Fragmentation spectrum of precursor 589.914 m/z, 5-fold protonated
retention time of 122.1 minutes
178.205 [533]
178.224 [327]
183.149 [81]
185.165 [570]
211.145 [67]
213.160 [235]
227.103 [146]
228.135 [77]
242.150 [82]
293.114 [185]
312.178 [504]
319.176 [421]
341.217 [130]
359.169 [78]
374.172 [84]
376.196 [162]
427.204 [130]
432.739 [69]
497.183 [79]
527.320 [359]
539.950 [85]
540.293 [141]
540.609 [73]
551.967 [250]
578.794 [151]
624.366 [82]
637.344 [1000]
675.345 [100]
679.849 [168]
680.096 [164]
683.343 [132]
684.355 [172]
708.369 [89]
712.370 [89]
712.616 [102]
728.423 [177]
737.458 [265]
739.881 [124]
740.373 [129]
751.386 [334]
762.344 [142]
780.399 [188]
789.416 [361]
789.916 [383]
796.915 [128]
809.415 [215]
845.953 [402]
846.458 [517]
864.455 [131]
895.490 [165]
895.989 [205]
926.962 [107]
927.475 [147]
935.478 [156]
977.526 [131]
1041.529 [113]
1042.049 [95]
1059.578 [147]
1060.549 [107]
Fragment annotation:
m/z 312.18: y2+
m/z 427.20: y3+
m/z 540.29: y4+
m/z 637.34: y5+
m/z 319.18: y5++
m/z 751.39: y6+
m/z 376.20: y6++
m/z 432.74: y7++
m/z 578.79: y9++
m/z 213.16: b2+
m/z 341.22: b3+
m/z 789.42: b14++
m/z 845.95: b15++
m/z 895.49: b16++
m/z 1041.53: b18++
m/z 846.46: y7-H2O+
m/z 740.37: y12-H2O++
m/z 780.40: b14-H2O++
m/z 185.17: a2+
m/z 183.15: int(PL-CO)
m/z 211.15: int(PL)
m/z 228.14: int(LN)
m/z 242.15: int(LQ)
m/z 293.11: int(YE)
m/z 789.92: b14++ isotope
m/z 895.99: b16++ isotope
Match: VLQIEKEGAIHTEELVYELNPLDHR (good)
Mods: none
Calculated monoisotopic mass: 2944.5294 Da
Matched intensity: 57%
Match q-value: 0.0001
Precursor neutral mass: 2944.534 Da
Likely co-fragmented peptide: KGEVLPLPEANFPSFPLPHHK, 4+, precursor 589.32. Ions: b5+ 527.32, y6+ 728.42, b7+ 737.46, y9+ 1059.58

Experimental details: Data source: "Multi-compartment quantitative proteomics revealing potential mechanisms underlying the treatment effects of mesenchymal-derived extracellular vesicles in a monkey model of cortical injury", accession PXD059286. Organism of origin: Macaca mulatta. The digest was prepared with trypsin. Fragmentation by HCD; spectra measured on Orbitrap Fusion Lumos.